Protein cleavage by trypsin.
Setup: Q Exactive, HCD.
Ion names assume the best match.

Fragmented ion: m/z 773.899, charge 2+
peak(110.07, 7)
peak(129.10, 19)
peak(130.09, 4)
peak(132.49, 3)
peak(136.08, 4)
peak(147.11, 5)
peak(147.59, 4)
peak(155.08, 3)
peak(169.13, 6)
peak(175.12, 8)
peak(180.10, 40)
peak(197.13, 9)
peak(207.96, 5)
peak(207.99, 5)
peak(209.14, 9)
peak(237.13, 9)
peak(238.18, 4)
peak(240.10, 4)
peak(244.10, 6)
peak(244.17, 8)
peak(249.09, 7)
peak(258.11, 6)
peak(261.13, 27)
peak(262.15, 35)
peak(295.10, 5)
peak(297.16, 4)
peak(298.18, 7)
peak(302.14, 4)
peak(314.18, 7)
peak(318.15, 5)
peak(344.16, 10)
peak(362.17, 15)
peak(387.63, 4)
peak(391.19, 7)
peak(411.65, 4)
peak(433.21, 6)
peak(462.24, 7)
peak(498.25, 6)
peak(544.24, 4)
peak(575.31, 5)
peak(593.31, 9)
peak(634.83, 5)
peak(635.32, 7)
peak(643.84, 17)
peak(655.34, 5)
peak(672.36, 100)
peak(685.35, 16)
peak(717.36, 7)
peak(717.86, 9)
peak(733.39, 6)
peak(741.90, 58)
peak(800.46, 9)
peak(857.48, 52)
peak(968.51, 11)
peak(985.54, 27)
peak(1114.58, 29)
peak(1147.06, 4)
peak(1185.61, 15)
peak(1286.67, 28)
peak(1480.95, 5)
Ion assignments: 175.12 [y1] | 197.13 [b2-64] | 240.10 [EQ-18 internal] | 249.09 [M(+15.99)T internal] | 258.11 [EQ internal] | 261.13 [b2] | 262.15 [y2] | 298.18 [b3-64] | 314.18 [QGK internal] | 344.16 [b3-18] | 362.17 [b3] | 391.19 [y3] | 433.21 [b4] | 462.24 [y4] | 498.25 [b5-64] | 544.24 [b5-18] | 575.31 [y5] | 593.31 [y11^2] | 634.83 [y12-18^2] | 635.32 [y12-17^2] | 643.84 [y12^2] | 655.34 [y6-17] | 672.36 [y6] | 685.35 [y13-64^2] | 717.36 [y13^2] | 717.86 [y13^2 13C] | 741.90 [p-64^2] | 800.46 [y7] | 857.48 [y8] | 968.51 [y9-17] | 985.54 [y9] | 1114.58 [y10] | 1185.61 [y11] | 1286.67 [y12]
Best hit: IM(+15.99)TAEQGKPLAESR
Confidence: confident
Chemical formula: C64H111N19O23S
Monoisotopic mass: 1545.7821 Da
Bond coverage: 13 of 13
Measured neutral mass: 1545.783 Da
Order taken from the database: none